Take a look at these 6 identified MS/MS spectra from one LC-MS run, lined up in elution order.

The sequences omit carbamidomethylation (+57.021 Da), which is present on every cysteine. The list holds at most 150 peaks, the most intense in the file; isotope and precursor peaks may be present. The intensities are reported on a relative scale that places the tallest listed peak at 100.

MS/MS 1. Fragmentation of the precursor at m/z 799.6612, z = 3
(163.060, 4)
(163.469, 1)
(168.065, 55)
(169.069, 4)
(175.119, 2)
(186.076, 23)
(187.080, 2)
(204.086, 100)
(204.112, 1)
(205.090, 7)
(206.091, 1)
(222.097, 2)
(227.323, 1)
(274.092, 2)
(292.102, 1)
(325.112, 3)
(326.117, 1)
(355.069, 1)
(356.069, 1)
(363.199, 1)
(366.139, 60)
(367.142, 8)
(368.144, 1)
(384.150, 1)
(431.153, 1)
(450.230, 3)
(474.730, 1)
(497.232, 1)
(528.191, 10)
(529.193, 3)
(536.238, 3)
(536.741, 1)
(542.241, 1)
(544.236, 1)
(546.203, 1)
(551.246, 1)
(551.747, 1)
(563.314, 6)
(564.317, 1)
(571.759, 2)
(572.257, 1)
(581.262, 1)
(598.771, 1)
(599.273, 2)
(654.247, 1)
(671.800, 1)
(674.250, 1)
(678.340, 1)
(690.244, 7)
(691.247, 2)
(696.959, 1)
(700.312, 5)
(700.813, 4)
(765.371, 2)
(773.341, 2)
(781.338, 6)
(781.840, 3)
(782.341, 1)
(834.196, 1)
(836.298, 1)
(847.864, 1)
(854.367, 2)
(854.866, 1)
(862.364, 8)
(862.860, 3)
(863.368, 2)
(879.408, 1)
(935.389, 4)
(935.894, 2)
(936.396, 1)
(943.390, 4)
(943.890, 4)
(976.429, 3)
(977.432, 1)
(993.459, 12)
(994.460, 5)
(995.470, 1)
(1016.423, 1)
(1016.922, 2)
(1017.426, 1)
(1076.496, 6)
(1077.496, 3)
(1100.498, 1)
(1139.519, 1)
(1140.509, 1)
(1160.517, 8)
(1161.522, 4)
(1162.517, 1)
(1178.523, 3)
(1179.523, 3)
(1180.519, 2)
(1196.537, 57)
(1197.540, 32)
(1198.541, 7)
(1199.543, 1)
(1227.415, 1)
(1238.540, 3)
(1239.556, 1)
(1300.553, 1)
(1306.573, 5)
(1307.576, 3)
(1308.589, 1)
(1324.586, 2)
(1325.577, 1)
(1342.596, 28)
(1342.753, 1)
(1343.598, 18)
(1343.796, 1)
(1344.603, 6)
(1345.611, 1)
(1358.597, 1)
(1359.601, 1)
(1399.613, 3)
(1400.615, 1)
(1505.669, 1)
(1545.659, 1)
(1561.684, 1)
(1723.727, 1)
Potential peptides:
- N[Glycan:HexNAc3Hex4Fuc1]NSDISSTR | strong, 90%
Mods: an N-glycan of composition HexNAc3Hex4Fuc1 on N1; Formula: C91H153N17O57; Matched intensity: 81%; Order not shown by the fragments: S7-T8
Fragment matches:
168.065: HexNAc-2H2O oxonium
169.069: HexNAc-2H2O oxonium M+1
175.119: y1
186.076: HexNAc-H2O oxonium
187.080: HexNAc-H2O oxonium M+1
204.086: HexNAc oxonium
205.090: HexNAc oxonium M+1
206.091: HexNAc oxonium M+2
363.199: y3
366.139: HexHexNAc oxonium
367.142: HexHexNAc oxonium M+1
368.144: HexHexNAc oxonium M+2
431.153: b4
450.230: y4
528.191: Hex2HexNAc oxonium
529.193: Hex2HexNAc oxonium M+1
563.314: y5
564.317: y5 M+1
598.771: Y1 2+
599.273: Y1 2+ M+1
678.340: y6
700.312: Y2 2+
700.813: Y2 2+ M+1
765.371: y7
773.341: Y2+Fuc 2+
781.338: Y3 2+
781.840: Y3 2+ M+1
782.341: Y3 2+ M+2
862.364: Y4 2+
862.860: Y4 2+ M+1
863.368: Y4 2+ M+2
879.408: y8
943.390: Y5 2+
943.890: Y5 2+ M+1
993.459: Y0
994.460: Y0 M+1
995.470: Y0 M+2
1196.537: Y1
1197.540: Y1 M+1
1198.541: Y1 M+2
1199.543: Y1 M+3
1342.596: Y1+Fuc
1343.598: Y1+Fuc M+1
1344.603: Y1+Fuc M+2
1345.611: Y1+Fuc M+3
1399.613: Y2
1400.615: Y2 M+1

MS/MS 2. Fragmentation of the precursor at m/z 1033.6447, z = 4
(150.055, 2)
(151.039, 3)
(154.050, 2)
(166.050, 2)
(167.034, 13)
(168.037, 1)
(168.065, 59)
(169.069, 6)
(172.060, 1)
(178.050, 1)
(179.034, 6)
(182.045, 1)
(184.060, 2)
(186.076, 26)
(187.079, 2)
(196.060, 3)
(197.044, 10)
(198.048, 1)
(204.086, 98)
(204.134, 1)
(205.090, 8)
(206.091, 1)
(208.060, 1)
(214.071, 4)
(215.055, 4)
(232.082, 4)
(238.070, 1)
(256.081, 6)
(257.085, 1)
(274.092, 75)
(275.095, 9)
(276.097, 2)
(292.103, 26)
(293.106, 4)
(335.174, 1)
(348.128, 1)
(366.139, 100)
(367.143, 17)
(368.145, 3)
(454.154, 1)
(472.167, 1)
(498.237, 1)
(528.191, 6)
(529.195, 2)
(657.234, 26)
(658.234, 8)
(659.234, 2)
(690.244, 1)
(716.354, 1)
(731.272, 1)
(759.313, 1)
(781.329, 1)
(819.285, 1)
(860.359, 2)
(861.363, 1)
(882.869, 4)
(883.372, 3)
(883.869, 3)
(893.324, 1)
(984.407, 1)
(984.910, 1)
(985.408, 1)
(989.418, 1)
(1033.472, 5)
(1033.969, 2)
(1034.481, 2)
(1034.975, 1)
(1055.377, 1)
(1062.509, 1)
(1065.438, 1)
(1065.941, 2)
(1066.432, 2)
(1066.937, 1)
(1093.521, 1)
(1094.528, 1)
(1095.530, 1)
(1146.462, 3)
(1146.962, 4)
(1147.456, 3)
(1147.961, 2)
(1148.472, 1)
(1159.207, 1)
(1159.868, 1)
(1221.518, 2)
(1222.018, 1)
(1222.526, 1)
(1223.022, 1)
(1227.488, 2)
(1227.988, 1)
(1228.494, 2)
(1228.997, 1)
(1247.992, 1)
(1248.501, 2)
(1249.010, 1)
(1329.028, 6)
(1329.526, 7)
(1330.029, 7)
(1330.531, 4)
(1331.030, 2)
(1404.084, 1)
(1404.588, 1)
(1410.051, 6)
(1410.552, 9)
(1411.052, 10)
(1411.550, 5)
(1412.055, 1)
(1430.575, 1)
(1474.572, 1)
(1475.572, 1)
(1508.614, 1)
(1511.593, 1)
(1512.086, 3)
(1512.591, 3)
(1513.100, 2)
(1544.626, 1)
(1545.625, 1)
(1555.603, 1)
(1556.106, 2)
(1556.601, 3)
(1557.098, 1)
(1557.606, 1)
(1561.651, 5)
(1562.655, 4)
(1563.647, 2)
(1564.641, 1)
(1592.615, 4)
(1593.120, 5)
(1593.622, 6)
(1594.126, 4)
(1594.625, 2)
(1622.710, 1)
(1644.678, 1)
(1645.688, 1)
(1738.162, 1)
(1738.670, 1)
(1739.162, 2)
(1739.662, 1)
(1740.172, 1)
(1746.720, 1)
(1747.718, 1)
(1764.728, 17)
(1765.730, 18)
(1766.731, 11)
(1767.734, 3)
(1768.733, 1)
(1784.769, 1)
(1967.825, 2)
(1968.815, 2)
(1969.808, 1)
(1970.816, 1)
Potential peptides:
- ISEEN[Glycan:HexNAc5Hex6NeuAc2]ETTCYMGK | strong, 90%
Mods: an N-glycan of composition HexNAc5Hex6NeuAc2 on N5; Formula: C161H259N23O97S2; Matched intensity: 72%; Order not shown by the fragments: I1-E6, T8-Y10, M11-K13
Fragment matches:
168.065: HexNAc-2H2O oxonium
169.069: HexNAc-2H2O oxonium M+1
186.076: HexNAc-H2O oxonium
187.079: HexNAc-H2O oxonium M+1
204.086: HexNAc oxonium
205.090: HexNAc oxonium M+1
206.091: HexNAc oxonium M+2
274.092: NeuAc-H2O oxonium
275.095: NeuAc-H2O oxonium M+1
276.097: NeuAc-H2O oxonium M+2
292.103: NeuAc oxonium
293.106: NeuAc oxonium M+1
366.139: HexHexNAc oxonium
367.143: HexHexNAc oxonium M+1
368.145: HexHexNAc oxonium M+2
528.191: Hex2HexNAc oxonium
529.195: Hex2HexNAc oxonium M+1
657.234: HexHexNAcNeuAc oxonium
658.234: HexHexNAcNeuAc oxonium M+1
659.234: HexHexNAcNeuAc oxonium M+2
759.313: y6
860.359: y7
861.363: y7 M+1
882.869: Y1 2+
883.372: Y1 2+ M+1
883.869: Y1 2+ M+2
984.407: Y2 2+
984.910: Y2 2+ M+1
985.408: Y2 2+ M+2
1065.438: Y3 2+
1065.941: Y3 2+ M+1
1146.462: Y4 2+
1146.962: Y4 2+ M+1
1147.456: Y4 2+ M+2
1147.961: Y4 2+ M+3
1227.488: b10
1228.494: b10 M+1
1561.651: Y0
1562.655: Y0 M+1
1563.647: Y0 M+2
1564.641: Y0 M+3
1764.728: Y1
1765.730: Y1 M+1
1766.731: Y1 M+2
1767.734: Y1 M+3
1967.825: Y2
1968.815: Y2 M+1
1969.808: Y2 M+2
1970.816: Y2 M+3

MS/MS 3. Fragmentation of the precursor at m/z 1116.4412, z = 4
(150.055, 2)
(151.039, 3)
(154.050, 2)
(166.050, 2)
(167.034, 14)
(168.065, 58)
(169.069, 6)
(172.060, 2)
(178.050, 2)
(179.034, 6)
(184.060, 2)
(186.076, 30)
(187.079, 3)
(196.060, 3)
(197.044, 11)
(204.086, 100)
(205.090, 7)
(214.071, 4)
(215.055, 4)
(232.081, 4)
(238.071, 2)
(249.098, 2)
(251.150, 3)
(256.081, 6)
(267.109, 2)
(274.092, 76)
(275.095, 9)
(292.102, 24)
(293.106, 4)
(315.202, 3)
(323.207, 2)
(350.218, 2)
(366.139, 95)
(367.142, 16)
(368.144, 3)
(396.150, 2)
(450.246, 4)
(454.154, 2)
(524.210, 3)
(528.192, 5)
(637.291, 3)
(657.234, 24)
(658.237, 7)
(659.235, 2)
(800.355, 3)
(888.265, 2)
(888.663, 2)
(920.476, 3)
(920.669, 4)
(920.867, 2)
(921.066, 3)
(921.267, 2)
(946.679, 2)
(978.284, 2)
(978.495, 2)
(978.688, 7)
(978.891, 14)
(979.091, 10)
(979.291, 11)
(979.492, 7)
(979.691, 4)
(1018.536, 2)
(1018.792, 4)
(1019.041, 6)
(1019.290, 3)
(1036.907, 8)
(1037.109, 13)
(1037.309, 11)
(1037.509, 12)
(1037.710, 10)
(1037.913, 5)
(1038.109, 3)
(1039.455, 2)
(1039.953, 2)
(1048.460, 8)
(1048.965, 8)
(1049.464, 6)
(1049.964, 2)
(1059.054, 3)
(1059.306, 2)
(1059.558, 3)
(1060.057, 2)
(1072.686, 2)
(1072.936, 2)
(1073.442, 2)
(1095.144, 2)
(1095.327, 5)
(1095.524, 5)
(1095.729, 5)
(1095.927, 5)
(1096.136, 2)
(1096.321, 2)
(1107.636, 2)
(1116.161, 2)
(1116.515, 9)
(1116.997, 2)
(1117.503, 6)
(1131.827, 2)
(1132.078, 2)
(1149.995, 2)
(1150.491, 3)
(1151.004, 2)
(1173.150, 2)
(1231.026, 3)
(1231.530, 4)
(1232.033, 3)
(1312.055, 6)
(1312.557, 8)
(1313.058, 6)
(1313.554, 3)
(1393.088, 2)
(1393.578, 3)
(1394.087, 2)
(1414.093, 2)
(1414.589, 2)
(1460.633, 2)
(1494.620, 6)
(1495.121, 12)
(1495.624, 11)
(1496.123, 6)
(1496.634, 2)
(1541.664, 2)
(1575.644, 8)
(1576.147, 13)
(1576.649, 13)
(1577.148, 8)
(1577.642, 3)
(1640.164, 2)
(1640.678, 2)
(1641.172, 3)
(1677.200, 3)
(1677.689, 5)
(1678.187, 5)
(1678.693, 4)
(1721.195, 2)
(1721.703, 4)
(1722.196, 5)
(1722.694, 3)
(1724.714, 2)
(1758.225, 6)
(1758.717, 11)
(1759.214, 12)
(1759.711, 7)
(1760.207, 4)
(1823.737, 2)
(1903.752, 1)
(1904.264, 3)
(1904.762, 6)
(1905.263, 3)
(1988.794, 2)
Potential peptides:
- EHEGAIYPDN[Glycan:HexNAc5Hex6NeuAc2]TTDFQR | strong, 90%
Mods: an N-glycan of composition HexNAc5Hex6NeuAc2 on N10; Formula: C179H276N30O101; Matched intensity: 53%; Order not shown by the fragments: E1-H2, G4-A5, P8-D13, F14-R16
Fragment matches:
168.065: HexNAc-2H2O oxonium
169.069: HexNAc-2H2O oxonium M+1
186.076: HexNAc-H2O oxonium
187.079: HexNAc-H2O oxonium M+1
204.086: HexNAc oxonium
205.090: HexNAc oxonium M+1
249.098: b2-H2O
267.109: b2
274.092: NeuAc-H2O oxonium
275.095: NeuAc-H2O oxonium M+1
292.102: NeuAc oxonium
293.106: NeuAc oxonium M+1
366.139: HexHexNAc oxonium
367.142: HexHexNAc oxonium M+1
368.144: HexHexNAc oxonium M+2
396.150: b3
450.246: y3
524.210: b5
528.192: Hex2HexNAc oxonium
637.291: b6
657.234: HexHexNAcNeuAc oxonium
658.237: HexHexNAcNeuAc oxonium M+1
659.235: HexHexNAcNeuAc oxonium M+2
800.355: b7
1048.460: Y1 2+
1048.965: Y1 2+ M+1
1049.464: Y1 2+ M+2
1049.964: Y1 2+ M+3
1149.995: Y2 2+
1150.491: Y2 2+ M+1
1231.026: Y3 2+
1231.530: Y3 2+ M+1
1232.033: Y3 2+ M+2
1312.055: Y4 2+
1312.557: Y4 2+ M+1
1313.058: Y4 2+ M+2
1313.554: Y4 2+ M+3
1393.088: Y5 2+
1393.578: Y5 2+ M+1
1394.087: Y5 2+ M+2

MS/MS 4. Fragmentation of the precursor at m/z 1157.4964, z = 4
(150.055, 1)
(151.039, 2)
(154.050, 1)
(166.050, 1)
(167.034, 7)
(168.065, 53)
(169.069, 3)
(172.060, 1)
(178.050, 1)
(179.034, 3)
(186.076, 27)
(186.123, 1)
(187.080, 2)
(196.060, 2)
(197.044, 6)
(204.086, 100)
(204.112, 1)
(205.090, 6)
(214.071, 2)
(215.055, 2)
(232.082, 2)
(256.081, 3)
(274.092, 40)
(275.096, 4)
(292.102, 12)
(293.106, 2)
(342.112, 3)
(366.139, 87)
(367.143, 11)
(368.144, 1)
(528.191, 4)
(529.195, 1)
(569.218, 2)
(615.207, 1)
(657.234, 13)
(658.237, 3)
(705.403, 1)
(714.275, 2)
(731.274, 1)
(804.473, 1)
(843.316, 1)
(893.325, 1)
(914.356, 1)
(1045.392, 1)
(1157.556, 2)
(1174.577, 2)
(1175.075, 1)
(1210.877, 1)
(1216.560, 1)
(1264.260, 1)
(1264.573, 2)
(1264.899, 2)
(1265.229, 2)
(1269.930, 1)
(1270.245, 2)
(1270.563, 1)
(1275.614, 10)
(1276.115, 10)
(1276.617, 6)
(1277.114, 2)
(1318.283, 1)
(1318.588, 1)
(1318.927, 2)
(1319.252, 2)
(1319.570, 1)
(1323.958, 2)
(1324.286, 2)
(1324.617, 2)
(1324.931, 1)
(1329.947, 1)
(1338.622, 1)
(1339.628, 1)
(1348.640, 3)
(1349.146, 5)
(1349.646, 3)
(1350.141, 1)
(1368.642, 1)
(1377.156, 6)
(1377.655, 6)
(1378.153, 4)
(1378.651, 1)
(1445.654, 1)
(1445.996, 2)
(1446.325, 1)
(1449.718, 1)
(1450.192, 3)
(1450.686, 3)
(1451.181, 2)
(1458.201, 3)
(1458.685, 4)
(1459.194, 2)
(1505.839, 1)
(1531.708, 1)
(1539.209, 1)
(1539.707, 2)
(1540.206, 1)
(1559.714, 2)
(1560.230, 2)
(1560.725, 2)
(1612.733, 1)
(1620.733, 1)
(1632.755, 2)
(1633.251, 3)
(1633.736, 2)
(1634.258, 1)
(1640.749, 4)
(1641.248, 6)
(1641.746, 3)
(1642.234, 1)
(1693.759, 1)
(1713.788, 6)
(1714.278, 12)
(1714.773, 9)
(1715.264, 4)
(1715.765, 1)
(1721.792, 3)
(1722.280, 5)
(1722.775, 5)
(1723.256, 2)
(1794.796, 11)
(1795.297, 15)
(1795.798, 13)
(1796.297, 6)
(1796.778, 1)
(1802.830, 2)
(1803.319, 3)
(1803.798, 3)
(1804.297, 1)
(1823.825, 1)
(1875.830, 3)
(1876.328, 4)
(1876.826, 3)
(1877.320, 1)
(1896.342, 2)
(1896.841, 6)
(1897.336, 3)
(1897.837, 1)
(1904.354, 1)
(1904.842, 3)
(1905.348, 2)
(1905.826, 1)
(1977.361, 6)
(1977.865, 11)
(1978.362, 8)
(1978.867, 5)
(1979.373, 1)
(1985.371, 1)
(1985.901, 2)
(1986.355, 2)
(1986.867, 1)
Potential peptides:
- LAGKPTHVNVSVVMAEVDGTCY, glycosylated (about 2280 Da of glycan, composition uncertain) | strong, 90%
Fragment matches:
168.065: HexNAc-2H2O oxonium
169.069: HexNAc-2H2O oxonium M+1
186.076: HexNAc-H2O oxonium
186.123: int(GK)
187.080: HexNAc-H2O oxonium M+1
204.086: HexNAc oxonium
205.090: HexNAc oxonium M+1
342.112: y2
366.139: HexHexNAc oxonium
367.143: HexHexNAc oxonium M+1
368.144: HexHexNAc oxonium M+2
528.191: Hex2HexNAc oxonium
529.195: Hex2HexNAc oxonium M+1
615.207: y5
714.275: y6
804.473: b8
1045.392: y9
1275.614: Y1 2+
1276.115: Y1 2+ M+1
1276.617: Y1 2+ M+2
1277.114: Y1 2+ M+3
1348.640: Y1+Fuc 2+
1349.146: Y1+Fuc 2+ M+1
1349.646: Y1+Fuc 2+ M+2
1350.141: Y1+Fuc 2+ M+3
1377.156: Y2 2+
1377.655: Y2 2+ M+1
1378.153: Y2 2+ M+2
1378.651: Y2 2+ M+3
1450.192: Y2+Fuc 2+
1450.686: Y2+Fuc 2+ M+1
1451.181: Y2+Fuc 2+ M+2
1539.209: Y4 2+
1539.707: Y4 2+ M+1
1540.206: Y4 2+ M+2

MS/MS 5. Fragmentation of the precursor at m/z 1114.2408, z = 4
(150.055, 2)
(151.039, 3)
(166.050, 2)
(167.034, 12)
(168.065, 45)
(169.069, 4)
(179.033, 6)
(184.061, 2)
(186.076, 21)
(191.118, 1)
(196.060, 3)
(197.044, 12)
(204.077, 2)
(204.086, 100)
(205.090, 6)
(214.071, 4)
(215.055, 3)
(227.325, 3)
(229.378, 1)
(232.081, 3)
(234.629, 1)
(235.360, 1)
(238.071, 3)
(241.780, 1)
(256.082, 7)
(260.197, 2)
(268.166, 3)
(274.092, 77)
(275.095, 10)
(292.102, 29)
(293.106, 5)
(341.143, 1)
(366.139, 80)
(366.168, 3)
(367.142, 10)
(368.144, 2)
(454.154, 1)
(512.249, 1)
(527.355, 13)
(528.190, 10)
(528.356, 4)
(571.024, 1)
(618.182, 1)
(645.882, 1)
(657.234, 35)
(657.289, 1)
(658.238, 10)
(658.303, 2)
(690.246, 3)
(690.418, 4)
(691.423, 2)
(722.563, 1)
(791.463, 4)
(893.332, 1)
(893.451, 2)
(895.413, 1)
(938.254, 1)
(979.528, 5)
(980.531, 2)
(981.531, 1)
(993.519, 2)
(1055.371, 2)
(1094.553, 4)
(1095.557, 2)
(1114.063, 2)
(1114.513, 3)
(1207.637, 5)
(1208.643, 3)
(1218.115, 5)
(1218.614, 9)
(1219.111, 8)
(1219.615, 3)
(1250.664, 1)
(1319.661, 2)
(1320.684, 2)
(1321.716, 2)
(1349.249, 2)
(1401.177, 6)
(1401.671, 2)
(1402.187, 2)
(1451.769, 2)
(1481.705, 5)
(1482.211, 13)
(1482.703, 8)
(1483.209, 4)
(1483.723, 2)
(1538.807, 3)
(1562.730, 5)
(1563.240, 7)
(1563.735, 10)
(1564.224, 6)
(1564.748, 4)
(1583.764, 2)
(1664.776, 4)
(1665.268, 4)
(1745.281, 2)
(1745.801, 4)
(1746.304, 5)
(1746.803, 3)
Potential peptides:
- AFITNFSMIIDGMTYPGIIK with an N-glycan of about 2222 Da, composition not settled | strong, 90%
Fragment matches:
168.065: HexNAc-2H2O oxonium
169.069: HexNAc-2H2O oxonium M+1
186.076: HexNAc-H2O oxonium
191.118: a2
204.086: HexNAc oxonium
205.090: HexNAc oxonium M+1
260.197: y2
268.166: int(PGI)
274.092: NeuAc-H2O oxonium
275.095: NeuAc-H2O oxonium M+1
292.102: NeuAc oxonium
293.106: NeuAc oxonium M+1
366.139: HexHexNAc oxonium
367.142: HexHexNAc oxonium M+1
368.144: HexHexNAc oxonium M+2
527.355: y5
528.190: Hex2HexNAc oxonium
528.356: y5 M+1
657.234: HexHexNAcNeuAc oxonium
658.238: HexHexNAcNeuAc oxonium M+1
690.418: y6
691.423: y6 M+1
791.463: y7
979.528: y9
980.531: y9 M+1
981.531: y9 M+2
1094.553: y10
1095.557: y10 M+1
1207.637: y11
1208.643: y11 M+1
1218.115: Y1 2+
1218.614: Y1 2+ M+1
1219.111: Y1 2+ M+2
1219.615: Y1 2+ M+3
1319.661: Y2 2+
1451.769: y13
1481.705: Y4 2+
1482.211: Y4 2+ M+1
1482.703: Y4 2+ M+2
1483.209: Y4 2+ M+3
1538.807: y14
1562.730: Y5 2+
1563.240: Y5 2+ M+1
1563.735: Y5 2+ M+2
1564.224: Y5 2+ M+3

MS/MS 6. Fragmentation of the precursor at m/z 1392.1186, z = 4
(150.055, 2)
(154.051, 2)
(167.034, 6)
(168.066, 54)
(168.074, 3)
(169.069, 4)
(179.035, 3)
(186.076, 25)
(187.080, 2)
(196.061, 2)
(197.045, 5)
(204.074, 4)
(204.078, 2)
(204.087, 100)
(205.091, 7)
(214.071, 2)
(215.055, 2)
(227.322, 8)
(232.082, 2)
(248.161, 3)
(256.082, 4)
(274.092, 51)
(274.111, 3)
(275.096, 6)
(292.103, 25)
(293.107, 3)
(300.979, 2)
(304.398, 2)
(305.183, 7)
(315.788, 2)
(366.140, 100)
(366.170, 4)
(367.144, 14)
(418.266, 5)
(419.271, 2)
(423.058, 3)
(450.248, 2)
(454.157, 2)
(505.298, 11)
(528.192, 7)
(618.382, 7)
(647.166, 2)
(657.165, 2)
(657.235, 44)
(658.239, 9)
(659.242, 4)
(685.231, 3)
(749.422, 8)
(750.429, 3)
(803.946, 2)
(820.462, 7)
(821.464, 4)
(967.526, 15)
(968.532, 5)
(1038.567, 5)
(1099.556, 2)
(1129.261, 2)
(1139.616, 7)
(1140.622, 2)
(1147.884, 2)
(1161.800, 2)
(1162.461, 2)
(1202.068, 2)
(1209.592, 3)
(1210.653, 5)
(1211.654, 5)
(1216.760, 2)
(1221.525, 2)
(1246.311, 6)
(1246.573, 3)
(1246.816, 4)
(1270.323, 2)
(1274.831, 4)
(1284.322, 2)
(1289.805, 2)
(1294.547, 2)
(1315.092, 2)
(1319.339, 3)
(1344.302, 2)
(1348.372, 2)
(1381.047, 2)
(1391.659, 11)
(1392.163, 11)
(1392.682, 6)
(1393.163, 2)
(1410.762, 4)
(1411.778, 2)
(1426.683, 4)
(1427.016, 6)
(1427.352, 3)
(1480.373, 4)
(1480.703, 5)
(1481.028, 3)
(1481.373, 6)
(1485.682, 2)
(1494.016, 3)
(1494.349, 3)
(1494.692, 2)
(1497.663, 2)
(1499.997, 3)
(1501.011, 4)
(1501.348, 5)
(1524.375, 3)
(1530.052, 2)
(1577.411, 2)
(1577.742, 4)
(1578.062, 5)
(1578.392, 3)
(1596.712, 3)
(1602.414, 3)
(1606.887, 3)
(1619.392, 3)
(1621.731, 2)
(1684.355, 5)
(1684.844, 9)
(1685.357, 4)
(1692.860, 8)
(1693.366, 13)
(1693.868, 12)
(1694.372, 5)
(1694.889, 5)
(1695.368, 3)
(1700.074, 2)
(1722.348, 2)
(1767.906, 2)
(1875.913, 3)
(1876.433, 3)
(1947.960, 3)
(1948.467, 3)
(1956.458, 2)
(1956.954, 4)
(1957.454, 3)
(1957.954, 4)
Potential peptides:
- QLAHQSNSTNIFFSPVSIATAFAMLSLGTK plus an N-glycan near 2384 Da; its composition is open | strong, 90%
Fragment matches:
168.066: HexNAc-2H2O oxonium
169.069: HexNAc-2H2O oxonium M+1
186.076: HexNAc-H2O oxonium
187.080: HexNAc-H2O oxonium M+1
204.087: HexNAc oxonium
205.091: HexNAc oxonium M+1
248.161: y2
274.092: NeuAc-H2O oxonium
275.096: NeuAc-H2O oxonium M+1
292.103: NeuAc oxonium
293.107: NeuAc oxonium M+1
305.183: y3
366.140: HexHexNAc oxonium
367.144: HexHexNAc oxonium M+1
418.266: y4
419.271: y4 M+1
450.248: b4
505.298: y5
528.192: Hex2HexNAc oxonium
618.382: y6
657.235: HexHexNAcNeuAc oxonium
658.239: HexHexNAcNeuAc oxonium M+1
659.242: HexHexNAcNeuAc oxonium M+2
749.422: y7
750.429: y7 M+1
803.946: y16 2+
820.462: y8
821.464: y8 M+1
967.526: y9
968.532: y9 M+1
1038.567: y10
1099.556: b21-NH3 2+
1139.616: y11
1140.622: y11 M+1
1210.653: y12
1211.654: y12 M+1
1410.762: y14
1606.887: y16
1692.860: Y1 2+
1693.366: Y1 2+ M+1
1693.868: Y1 2+ M+2
1694.372: Y1 2+ M+3
1956.458: Y4 2+
1956.954: Y4 2+ M+1
1957.454: Y4 2+ M+2
1957.954: Y4 2+ M+3

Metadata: Conditions of this sample: material: plasma. Peptides were generated by digestion with trypsin. Fragment ions were generated by HCD.